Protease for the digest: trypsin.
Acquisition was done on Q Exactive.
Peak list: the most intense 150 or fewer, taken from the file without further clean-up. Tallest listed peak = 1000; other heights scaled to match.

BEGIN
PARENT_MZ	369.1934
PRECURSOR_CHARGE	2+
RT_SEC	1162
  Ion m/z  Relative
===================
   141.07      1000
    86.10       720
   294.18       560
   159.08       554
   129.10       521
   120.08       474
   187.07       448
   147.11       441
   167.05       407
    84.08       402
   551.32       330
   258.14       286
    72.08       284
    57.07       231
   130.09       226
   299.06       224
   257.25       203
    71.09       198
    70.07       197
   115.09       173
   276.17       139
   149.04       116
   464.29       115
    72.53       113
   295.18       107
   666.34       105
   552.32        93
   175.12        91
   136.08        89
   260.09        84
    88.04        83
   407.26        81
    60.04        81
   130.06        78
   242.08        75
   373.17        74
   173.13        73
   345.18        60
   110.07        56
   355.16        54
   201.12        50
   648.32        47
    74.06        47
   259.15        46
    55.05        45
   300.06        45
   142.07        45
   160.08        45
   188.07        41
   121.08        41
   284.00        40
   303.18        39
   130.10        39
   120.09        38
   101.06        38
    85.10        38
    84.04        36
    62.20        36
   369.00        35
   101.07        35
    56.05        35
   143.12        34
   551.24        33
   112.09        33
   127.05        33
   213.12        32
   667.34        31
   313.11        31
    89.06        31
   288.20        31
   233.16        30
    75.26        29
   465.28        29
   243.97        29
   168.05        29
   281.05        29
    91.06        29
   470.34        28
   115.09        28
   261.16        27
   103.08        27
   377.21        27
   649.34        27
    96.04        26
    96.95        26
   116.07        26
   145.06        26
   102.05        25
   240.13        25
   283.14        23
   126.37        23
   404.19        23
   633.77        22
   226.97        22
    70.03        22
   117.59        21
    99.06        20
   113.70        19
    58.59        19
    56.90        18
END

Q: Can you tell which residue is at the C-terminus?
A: Lysine, K.

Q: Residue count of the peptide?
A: The peptide is 7 residues long.

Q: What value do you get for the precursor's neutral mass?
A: Taking the proton mass 1.00728 off the m/z and then multiplying by 2 gives 736.372 Da.

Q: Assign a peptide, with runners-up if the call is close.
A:
  ADSGLFK (high, 99%)

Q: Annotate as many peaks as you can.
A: 60.04: imm(S), 84.08: imm(K-NH3), 86.10: imm(L/I), 88.04: imm(D), 120.08: imm(F), 121.08: imm(F) isotope, 129.10: y1-H2O, 130.09: y1-NH3, 130.10: y1-H2O isotope, 147.11: y1, 159.08: a2, 160.08: a2 isotope, 187.07: b2, 188.07: b2 isotope, 240.13: SGL-H2O internal, 242.08: DSG-H2O internal, 258.14: SGL internal, 259.15: SGL internal isotope, 260.09: DSG internal, 276.17: y2-H2O, 294.18: y2, 295.18: y2 isotope, 313.11: b4-H2O, 373.17: DSGL internal, 407.26: y3, 464.29: y4, 551.32: y5, 552.32: y5 isotope, 666.34: y6, 667.34: y6 isotope

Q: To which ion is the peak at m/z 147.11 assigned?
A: The identity of the m/z 147.11 peak is y1: the last residue (K), charge 1+.

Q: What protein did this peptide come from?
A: Uncharacterized protein (NITMOv2_3625, A0A0K2GHC7), residues 247 to 253.

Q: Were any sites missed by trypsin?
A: Missed cleavages: none.

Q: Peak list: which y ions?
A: y1, y2, y3, y4, y5 and y6.